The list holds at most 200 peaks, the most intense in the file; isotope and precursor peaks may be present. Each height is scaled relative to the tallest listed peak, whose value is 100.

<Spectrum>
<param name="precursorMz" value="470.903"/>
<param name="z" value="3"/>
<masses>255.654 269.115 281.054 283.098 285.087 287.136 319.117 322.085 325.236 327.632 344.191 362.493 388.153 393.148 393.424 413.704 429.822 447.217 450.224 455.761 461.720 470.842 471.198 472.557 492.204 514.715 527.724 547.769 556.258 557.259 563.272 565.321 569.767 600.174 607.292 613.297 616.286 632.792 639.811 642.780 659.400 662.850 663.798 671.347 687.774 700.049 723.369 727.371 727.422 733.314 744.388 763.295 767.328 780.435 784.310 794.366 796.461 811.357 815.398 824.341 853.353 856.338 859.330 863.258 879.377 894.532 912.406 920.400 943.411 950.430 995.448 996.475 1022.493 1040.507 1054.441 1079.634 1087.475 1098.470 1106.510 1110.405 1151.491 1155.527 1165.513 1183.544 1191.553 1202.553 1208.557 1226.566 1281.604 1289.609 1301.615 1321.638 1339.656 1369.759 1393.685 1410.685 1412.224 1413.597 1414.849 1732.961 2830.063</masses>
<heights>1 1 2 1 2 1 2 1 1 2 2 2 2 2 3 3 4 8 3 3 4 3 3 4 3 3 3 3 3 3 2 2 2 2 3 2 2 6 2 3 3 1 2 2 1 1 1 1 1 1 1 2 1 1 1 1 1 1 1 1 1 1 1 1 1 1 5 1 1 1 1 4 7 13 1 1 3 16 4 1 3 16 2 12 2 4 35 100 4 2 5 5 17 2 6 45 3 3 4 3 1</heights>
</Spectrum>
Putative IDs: none found

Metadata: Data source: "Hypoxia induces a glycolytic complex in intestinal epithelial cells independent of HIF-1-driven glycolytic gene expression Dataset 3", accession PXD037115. Sample species: Homo sapiens. Recorded for this sample: strain: Caco-2; material: cells. Enzyme: trypsin. MS/MS acquired on Q Exactive. Peaks come from MaxQuant's processed lists, in which most multiply charged fragments are given as 1+.